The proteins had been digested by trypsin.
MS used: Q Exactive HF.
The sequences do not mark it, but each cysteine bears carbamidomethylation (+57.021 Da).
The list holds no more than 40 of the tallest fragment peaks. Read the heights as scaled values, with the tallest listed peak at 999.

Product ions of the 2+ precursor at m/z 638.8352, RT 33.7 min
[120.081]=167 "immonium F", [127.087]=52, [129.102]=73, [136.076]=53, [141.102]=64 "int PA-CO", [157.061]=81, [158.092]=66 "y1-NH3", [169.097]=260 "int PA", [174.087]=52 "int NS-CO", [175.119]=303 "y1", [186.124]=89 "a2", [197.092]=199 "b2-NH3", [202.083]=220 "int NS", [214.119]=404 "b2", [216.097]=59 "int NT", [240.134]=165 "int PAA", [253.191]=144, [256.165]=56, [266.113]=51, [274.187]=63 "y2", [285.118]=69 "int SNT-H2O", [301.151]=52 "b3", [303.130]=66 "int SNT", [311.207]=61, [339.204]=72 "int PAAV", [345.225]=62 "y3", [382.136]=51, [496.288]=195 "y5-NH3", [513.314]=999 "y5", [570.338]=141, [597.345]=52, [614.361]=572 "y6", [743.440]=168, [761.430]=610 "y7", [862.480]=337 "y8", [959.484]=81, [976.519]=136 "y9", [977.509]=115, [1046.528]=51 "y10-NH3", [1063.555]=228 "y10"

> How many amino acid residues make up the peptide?
The peptide is 12 residues long.

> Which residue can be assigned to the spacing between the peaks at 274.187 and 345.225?
The residue matching the gap of 71.038 is alanine (A), residue mass 71.037.

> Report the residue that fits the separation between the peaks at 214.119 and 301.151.
Measured gap 87.032 versus residue mass 87.032: a match to serine (S).

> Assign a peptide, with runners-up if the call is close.
VNSNTFTPAAVR [secure, 99%]

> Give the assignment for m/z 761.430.
m/z: 761.430 | Ion: y7 | Description: the last 7 residues (FTPAAVR), charge 1+

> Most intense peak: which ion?
m/z 513.314 = y5; the last 5 residues (PAAVR), charge 1+.

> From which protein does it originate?
Uncharacterized protein (PROFUN_02318, A0A2P6NYK9, Planoprotostelium fungivorum), residues 21 to 32.

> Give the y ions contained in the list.
y1, y2, y3, y5, y6, y7, y8, y9 and y10.